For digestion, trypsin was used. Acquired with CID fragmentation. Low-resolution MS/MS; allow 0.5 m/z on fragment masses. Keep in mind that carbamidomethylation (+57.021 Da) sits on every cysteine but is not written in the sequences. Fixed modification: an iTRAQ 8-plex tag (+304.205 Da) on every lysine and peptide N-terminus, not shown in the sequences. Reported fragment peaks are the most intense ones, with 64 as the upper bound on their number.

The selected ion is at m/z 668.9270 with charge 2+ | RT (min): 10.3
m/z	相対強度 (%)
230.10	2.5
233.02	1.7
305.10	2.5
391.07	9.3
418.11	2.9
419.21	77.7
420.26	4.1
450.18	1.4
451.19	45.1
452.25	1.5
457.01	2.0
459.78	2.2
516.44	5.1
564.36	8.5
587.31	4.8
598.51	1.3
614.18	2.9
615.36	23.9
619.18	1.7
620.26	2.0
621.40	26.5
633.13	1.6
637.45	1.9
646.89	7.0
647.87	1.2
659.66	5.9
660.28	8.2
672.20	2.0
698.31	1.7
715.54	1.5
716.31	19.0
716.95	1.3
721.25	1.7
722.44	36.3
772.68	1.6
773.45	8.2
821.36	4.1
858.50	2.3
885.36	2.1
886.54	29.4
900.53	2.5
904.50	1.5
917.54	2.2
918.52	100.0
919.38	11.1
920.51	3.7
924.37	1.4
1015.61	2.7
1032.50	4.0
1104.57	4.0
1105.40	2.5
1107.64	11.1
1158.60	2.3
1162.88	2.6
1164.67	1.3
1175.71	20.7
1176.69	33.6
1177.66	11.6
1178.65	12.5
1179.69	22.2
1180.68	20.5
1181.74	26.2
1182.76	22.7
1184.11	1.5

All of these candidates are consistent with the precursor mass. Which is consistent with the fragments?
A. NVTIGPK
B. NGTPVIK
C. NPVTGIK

C, peptide NPVTGIK. The matched b and y ions number 6 for A, 7 for B and 13 for C.

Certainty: confident
Labelled peaks: b1 419.21 | b1+i 420.26 | y1 451.19 | y1+i 452.25 | y6(2+) 459.78 | b2 516.44 | y2 564.36 | a3 587.31 | b3 615.36 | y3 621.40 | b4 716.31 | y4 722.44 | b5 773.45 | y5 821.36 | a6 858.50 | b6 886.54 | y6-H2O 900.53 | y6 918.52 | y6+i 919.38